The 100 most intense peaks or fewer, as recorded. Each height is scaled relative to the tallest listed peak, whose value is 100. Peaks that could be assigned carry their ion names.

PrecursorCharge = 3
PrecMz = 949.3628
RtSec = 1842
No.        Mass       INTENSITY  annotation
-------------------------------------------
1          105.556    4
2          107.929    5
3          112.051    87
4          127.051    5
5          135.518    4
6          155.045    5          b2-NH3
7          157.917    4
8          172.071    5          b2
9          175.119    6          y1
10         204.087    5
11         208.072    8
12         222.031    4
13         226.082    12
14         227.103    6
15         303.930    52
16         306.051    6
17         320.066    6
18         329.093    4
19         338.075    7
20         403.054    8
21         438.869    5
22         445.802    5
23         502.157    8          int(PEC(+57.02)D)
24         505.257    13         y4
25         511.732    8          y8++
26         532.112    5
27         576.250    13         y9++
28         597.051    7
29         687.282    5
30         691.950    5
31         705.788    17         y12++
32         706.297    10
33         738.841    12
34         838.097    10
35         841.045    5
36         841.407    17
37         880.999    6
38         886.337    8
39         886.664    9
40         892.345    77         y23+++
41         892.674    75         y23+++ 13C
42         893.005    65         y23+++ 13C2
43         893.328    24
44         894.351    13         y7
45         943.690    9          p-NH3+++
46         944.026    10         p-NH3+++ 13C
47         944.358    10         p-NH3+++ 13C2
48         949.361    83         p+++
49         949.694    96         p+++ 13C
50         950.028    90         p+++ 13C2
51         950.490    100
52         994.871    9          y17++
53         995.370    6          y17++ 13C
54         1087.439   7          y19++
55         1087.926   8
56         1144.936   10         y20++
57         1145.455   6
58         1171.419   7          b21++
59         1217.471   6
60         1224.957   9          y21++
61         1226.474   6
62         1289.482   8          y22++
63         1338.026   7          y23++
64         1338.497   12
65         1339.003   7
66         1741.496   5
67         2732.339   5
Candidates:
1. GNPEC(+57.02)DGKTDC(+57.02)SDGSDEKNC(+57.02)DC(+57.02)GLR (0.99)
Chemical formula: C105H168N36O49S4
Monoisotopic mass: 2845.0644 Da
Mass error: +0.8 ppm
Matched intensity: 56%
Source protein: Suppressor of tumorigenicity 14 protein homolog (St14, P56677)
Taxon: Mus musculus
Measured neutral mass: 2845.067 Da
Stretches of unproven order: G1-N2, G7-K8, T9-D13, G14-D16, N19-D21, C22-L24

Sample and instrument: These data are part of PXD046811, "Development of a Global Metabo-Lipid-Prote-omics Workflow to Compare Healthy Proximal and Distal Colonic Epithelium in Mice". The sample under study is from Mus musculus. Recorded for this sample: genotype: wild type; health: healthy. Proteins were digested with trypsin. Fragmentation was carried out by HCD, with Q Exactive HF-X as the instrument.